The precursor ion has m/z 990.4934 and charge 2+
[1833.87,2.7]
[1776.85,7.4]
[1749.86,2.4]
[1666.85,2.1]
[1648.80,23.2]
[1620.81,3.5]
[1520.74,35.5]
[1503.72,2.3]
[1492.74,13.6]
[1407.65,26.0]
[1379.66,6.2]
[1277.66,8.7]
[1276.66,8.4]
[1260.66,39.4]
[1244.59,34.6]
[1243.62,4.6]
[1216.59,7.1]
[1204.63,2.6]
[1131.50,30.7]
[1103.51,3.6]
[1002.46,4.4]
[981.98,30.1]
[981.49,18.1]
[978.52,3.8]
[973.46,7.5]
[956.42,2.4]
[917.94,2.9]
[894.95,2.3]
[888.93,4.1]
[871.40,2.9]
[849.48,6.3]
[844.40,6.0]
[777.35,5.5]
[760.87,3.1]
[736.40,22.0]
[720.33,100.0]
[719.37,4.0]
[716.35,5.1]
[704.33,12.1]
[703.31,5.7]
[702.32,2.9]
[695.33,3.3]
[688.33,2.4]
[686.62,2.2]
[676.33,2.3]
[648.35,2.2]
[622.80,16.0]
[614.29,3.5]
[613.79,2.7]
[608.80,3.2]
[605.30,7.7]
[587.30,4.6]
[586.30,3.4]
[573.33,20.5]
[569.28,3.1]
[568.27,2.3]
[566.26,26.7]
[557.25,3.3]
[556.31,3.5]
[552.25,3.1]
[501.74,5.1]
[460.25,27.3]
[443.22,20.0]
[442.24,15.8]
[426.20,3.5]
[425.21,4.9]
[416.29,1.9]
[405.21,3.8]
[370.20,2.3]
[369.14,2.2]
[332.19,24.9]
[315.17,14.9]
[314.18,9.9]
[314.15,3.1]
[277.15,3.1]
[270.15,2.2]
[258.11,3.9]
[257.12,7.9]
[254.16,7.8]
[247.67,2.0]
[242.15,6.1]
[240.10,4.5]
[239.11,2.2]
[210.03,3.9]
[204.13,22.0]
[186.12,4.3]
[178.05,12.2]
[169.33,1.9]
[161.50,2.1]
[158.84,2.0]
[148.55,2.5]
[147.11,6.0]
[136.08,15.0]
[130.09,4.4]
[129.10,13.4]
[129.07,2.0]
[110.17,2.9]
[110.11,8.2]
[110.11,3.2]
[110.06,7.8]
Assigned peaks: [(147.11, "y1 +K"), (204.13, "y2 +G"), (332.19, "y3 +Q"), (460.25, "y4 +Q"), (573.33, "y5 +I"), (736.40, "y6 +Y"), (849.48, "y7 +I"), (978.52, "y8 +E"), (1260.66, "y11 +GPQ"), (254.16, "b2 +RP"), (605.30, "b5 +SYT"), (720.33, "b6 +N(deam)"), (777.35, "b7 +G"), (1002.46, "b9 +PQ"), (501.74, "b9++"), (1131.50, "b10 +E"), (566.26, "b10++"), (1244.59, "b11 +I"), (622.80, "b11++"), (1407.65, "b12 +Y"), (704.33, "b12++"), (1520.74, "b13 +I"), (760.87, "b13++"), (1648.80, "b14 +Q"), (1776.85, "b15 +Q"), (888.93, "b15++"), (1833.87, "b16 +G"), (129.10, "y1-H2O"), (130.09, "y1-NH3"), (186.12, "y2-H2O"), (314.18, "y3-H2O"), (315.17, "y3-NH3"), (442.24, "y4-H2O"), (443.22, "y4-NH3"), (556.31, "y5-NH3"), (719.37, "y6-NH3"), (1243.62, "y11-NH3"), (702.32, "b6-H2O"), (703.31, "b6-NH3"), (557.25, "b10-H2O++"), (613.79, "b11-H2O++"), (614.29, "b11-NH3++"), (695.33, "b12-H2O++"), (1503.72, "b13-NH3"), (1103.51, "a10"), (1216.59, "a11"), (1379.66, "a12"), (1492.74, "a13"), (981.49, "precursor-H2O++"), (981.98, "precursor-NH3++"), (240.10, "int QE-H2O"), (242.15, "int IQ"), (257.12, "int QQ"), (258.11, "int QE"), (277.15, "int IY"), (314.15, "int QQG"), (405.21, "int YIQ"), (136.08, "Y immonium")]
Peptide: RPSYTN(deam)GPQEIYIQQGK - 0.99
Formula: C87H134N24O29; Share of listed intensity explained: 83%; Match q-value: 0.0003; Taxon: Glycine max

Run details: Conditions of this sample: organism: Glycine max; material: soybean protein isolate; extract: alkaline extraction, acid precipitation, soluble at pH 7.2, ultrafiltration 3 kDa. Enzymatic digestion was performed using trypsin. Acquisition details: instrument Orbitrap Exploris 480, fragmentation HCD.